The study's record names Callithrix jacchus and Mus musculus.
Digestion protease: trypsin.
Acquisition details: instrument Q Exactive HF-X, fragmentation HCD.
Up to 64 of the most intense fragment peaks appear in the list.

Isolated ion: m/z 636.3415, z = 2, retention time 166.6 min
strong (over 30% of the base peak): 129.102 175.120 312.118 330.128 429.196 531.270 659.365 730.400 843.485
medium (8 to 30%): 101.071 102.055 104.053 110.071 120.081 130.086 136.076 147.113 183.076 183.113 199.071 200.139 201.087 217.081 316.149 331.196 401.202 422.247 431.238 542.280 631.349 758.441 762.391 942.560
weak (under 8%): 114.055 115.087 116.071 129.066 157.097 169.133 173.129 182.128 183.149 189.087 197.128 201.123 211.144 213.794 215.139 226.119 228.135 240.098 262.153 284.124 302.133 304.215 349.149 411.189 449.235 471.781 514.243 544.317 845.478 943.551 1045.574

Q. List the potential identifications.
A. (+42.01)-ASEVLAKPQMR (confidence 0.99)

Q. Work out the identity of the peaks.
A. {"101.07": "Q immonium", "102.06": "E immonium", "104.05": "M immonium", "114.06": "b1", "175.12": "y1", "183.08": "b2-H2O", "189.09": "SE-CO internal", "199.07": "SE-H2O internal", "200.14": "AK internal", "201.09": "b2", "217.08": "SE internal", "226.12": "PQ internal", "302.13": "a3", "312.12": "b3-H2O", "316.15": "SEV internal", "330.13": "b3", "401.20": "a4", "411.19": "b4-H2O", "422.25": "y7++", "429.20": "b4", "471.78": "y8++", "514.24": "y4-NH3", "531.27": "y4", "542.28": "b5", "659.37": "y5", "730.40": "y6", "843.49": "y7", "942.56": "y8"}

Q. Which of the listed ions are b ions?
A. b1, b2, b3, b4 and b5.

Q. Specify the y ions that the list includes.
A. y1, y4, y5, y6, y7 and y8.